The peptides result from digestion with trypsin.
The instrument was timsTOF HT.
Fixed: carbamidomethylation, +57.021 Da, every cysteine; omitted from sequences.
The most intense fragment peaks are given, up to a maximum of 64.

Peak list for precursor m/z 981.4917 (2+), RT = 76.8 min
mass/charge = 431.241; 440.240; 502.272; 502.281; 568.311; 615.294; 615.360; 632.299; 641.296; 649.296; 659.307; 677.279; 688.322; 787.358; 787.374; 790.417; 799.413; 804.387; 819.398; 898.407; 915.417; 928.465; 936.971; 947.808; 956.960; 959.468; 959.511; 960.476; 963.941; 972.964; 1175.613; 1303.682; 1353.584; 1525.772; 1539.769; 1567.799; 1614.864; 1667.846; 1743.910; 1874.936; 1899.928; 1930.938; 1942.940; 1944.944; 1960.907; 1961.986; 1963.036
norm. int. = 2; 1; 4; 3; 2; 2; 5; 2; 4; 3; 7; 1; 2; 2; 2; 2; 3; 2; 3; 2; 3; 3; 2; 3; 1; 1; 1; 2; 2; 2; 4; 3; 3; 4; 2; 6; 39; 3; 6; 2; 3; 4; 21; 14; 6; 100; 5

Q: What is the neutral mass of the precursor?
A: Computed: 1960.969 Da. Method: (m/z − 1.00728) × 2.

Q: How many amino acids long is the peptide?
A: 18 residues long.

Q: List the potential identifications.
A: SMEPTLQQGDFILANAAR - 0.99

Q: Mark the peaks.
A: 431.241 = y4, 502.272 = y5, 568.311 = PTLQQ internal, 615.360 = y6, 641.296 = b6-H2O, 659.307 = b6, 787.358 = b7, 799.413 = y15-NH3^2+, 898.407 = b8-NH3, 915.417 = b8, 972.964 = precursor-NH3^2+, 1175.613 = y11, 1303.682 = y12, 1614.864 = y15, 1743.910 = y16, 1874.936 = y17, 1961.986 = precursor

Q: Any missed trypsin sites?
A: None present.

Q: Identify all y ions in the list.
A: y4, y5, y6, y11, y12, y15, y16 and y17.

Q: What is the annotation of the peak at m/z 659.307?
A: At m/z 659.307: b6, corresponding to the first 6 residues (SMEPTL), charge 1+.

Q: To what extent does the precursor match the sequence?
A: The theoretical m/z is 981.4911, which gives an error of +0.6 ppm.